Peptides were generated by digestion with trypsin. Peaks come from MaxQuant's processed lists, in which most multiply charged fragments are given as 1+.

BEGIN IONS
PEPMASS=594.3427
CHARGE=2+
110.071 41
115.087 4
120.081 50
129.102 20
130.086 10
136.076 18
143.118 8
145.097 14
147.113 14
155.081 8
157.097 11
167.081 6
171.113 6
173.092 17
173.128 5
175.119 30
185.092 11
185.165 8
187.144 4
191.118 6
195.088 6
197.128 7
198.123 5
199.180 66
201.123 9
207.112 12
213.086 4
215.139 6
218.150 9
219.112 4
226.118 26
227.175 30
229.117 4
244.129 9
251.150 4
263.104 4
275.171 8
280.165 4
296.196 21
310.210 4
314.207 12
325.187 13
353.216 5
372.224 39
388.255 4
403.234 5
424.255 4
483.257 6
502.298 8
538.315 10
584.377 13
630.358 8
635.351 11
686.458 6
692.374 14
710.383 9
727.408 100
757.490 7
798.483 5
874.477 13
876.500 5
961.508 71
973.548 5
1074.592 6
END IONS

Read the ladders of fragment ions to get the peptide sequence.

The neutral mass of the precursor (m/z 594.3427, 2+) is 1186.671 Da.

y series, read from the C-terminus, beginning at water plus a proton (19.018):
y1 175.119: +156.101 = R
y ion 502.298: +327.179 = an open gap
y ion 630.358: +128.060 = Q
y ion 727.408: +97.050 = P
y ion 874.477: +147.069 = F
y ion 961.508: +87.031 = S
y ion 1074.592: +113.084 = L/I
Last y -> MH+ (whole peptide): 113.09 = L/I

b ladder (N-terminus first), start = proton (1.007):
b2 227.175: +226.168 = a mass that would fit L/I + L/I
b3 314.207: +87.032 = S

Together the steps give LLSFPQ<gap 327.179>R, with each open stretch written as its mass. L stands for leucine or isoleucine, which have the same mass.

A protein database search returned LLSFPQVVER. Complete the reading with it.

VVE weighs 327.179, for the gap of 327.179.
The whole peptide comes to 1186.671 Da, against 1186.671 measured.

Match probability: 99%
Ions assigned:
175.12  y1
502.30  y4
630.36  y5
727.41  y6
874.48  y7
961.51  y8
1074.59  y9
227.18  b2
314.21  b3
710.38  y6-NH3
296.20  b3-H2O
199.18  a2
173.13  internal-LS-CO
198.12  internal-PQ-CO
201.12  internal-LS
226.12  internal-PQ
229.12  internal-VE
325.19  internal-PQV
424.26  internal-PQVV
120.08  F immonium